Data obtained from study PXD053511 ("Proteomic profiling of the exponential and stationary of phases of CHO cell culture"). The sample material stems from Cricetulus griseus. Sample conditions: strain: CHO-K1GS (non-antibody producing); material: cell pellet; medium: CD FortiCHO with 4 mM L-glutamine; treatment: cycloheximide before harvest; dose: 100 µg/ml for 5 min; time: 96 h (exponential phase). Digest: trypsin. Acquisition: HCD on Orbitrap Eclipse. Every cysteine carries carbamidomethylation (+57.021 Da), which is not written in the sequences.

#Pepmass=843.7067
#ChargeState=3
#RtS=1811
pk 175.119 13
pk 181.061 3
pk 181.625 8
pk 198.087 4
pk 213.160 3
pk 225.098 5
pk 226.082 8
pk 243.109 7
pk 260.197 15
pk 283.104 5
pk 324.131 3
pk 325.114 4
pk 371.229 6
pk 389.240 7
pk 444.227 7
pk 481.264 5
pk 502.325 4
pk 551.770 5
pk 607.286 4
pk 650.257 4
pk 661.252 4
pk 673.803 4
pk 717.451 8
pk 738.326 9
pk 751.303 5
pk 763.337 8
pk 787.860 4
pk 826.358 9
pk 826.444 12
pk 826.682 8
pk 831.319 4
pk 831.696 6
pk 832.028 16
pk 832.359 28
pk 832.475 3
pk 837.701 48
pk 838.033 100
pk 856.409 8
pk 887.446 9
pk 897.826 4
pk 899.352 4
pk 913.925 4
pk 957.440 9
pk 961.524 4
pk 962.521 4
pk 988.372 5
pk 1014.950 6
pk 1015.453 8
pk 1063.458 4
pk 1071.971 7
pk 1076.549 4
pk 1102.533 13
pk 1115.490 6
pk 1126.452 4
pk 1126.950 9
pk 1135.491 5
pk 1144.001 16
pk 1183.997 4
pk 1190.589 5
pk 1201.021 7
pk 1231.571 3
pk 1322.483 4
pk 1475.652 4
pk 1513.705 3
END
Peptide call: QNGSNDSDRYSDNDEDSKIELK, 0.99
Modifications: none; Molecular formula: C100H157N31O46; Theoretical neutral mass: 2528.0899 Da; Protein match: Lamina-associated polypeptide 2, isoforms beta/delta/epsilon/gamma (Tmpo, A0A061IGN9); Location: 173-194; Organism: Cricetulus griseus
Fragment assignments:
260.197: y2
389.240: y3
502.325: y4
717.451: y6
832.475: y7
961.524: y8
481.264: y8(2+)
1076.549: y9
1190.589: y10
856.409: y14(2+)
913.925: y15(2+)
957.440: y16(2+)
1014.950: y17(2+)
1071.971: y18(2+)
1115.490: y19(2+)
1144.001: y20(2+)
1201.021: y21(2+)
243.109: b2
371.229: y3-H2O
1063.458: y18-NH3(2+)
1135.491: y20-NH3(2+)
225.098: b2-H2O
226.082: b2-NH3
283.104: b3-NH3
1322.483: b12-NH3
661.252: b12-H2O(2+)
897.826: b16-H2O(2+)
1126.452: b20-H2O(2+)
1126.950: b20-NH3(2+)
837.701: p-H2O(3+)
838.033: p-NH3(3+)
962.521: y8 13C
1015.453: y17(2+) 13C
Likely co-fragmented peptide: IVEDEPNKICEADR [z=2] - y1 175.119, b2 213.160, y5 650.257, y6 763.337, y9 1102.533, y10 1231.571, y12 1475.652